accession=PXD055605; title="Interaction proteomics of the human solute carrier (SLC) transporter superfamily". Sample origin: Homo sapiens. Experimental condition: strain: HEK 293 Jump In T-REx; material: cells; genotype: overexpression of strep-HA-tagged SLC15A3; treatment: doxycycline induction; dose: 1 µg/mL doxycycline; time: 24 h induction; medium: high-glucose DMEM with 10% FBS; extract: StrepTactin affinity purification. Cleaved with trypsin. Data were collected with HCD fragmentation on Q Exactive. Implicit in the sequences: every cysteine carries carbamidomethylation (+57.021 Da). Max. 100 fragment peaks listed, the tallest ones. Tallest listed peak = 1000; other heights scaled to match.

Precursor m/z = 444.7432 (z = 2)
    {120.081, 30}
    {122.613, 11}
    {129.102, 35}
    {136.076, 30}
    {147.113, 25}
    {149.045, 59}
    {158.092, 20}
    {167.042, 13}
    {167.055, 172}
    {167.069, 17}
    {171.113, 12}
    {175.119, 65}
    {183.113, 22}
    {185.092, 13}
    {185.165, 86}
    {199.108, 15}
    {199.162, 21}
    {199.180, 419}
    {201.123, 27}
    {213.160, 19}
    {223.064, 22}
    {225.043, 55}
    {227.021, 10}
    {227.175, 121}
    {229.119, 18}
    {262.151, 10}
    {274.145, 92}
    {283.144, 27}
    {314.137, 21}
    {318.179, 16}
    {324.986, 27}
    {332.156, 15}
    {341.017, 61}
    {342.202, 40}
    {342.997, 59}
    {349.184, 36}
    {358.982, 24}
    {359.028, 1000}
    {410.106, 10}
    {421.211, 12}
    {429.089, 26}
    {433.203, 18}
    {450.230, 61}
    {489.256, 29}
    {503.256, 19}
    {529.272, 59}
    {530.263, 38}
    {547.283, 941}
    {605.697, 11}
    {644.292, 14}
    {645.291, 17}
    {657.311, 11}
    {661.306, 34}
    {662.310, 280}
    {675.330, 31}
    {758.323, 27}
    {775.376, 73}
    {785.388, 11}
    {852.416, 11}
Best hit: LLDPTSSR
Match probability: 99%
Competing matches: none close
Chemical formula: C37H65N11O14 | Error: +0.7 ppm | Share of listed intensity explained: 50%
Fragment matches: y5+ at 547.283, a2+ at 199.180, y6+ at 662.310, b2+ at 227.175, y5++ at 274.145, y1+ at 175.119, y4+ at 450.230, y5-H2O+ at 529.272, b3+ at 342.202, y3+ at 349.184, int. LD-CO at 201.123, int. DPT at 314.137, y1-NH3+ at 158.092, int. LD at 229.119, y4-NH3+ at 433.203, int. PT at 199.108, y3-NH3+ at 332.156, int. PT-CO at 171.113, y2+ at 262.151